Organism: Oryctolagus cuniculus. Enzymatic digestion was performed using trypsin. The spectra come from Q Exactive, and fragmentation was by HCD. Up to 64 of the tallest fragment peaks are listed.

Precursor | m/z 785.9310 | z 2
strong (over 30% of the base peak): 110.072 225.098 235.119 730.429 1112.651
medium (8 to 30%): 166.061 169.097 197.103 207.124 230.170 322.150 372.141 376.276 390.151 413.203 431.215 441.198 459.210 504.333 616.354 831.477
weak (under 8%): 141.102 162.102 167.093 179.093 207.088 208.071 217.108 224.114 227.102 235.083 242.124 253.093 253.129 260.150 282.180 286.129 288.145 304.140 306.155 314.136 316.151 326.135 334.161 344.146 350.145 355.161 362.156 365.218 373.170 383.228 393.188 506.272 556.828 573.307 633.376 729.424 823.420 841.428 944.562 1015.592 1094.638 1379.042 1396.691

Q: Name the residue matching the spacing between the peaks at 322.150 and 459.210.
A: Difference 137.060, in line with histidine (H) (residue mass 137.059).

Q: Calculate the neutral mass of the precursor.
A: 1569.847 Da = 2 × (m/z − 1.00728).

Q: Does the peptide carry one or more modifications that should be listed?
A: Yes. To be listed: a TMT 6/10/11-plex tag on K12.

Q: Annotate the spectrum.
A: 110.072 H immonium, 141.102 int. PA-CO, 169.097 int. PA, 197.103 int. HS-CO, 207.088 int. HS-H2O, 207.124 a2, 217.108 b2-H2O, 225.098 int. HS, 227.102 int. PE, 230.170 intact tag, 235.119 b2, 282.180 int. PAL, 304.140 b3-H2O, 306.155 int. HPA, 322.150 b3, 344.146 int. HSH-H2O, 355.161 int. PEQ, 362.156 int. HSH, 376.276 y1, 383.228 int. PALT, 393.188 int. SHPA, 431.215 a4, 441.198 b4-H2O, 459.210 b4, 504.333 y2, 556.828 y8(2+), 616.354 y3-NH3, 633.376 y3, 730.429 y4, 823.420 b8-H2O, 831.477 y5, 841.428 b8, 944.562 y6, 1015.592 y7, 1094.638 y8-H2O, 1112.651 y8

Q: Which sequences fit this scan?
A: PHSHPALTPEQK(tmt)
Est. probability: 99%
Competing matches: none close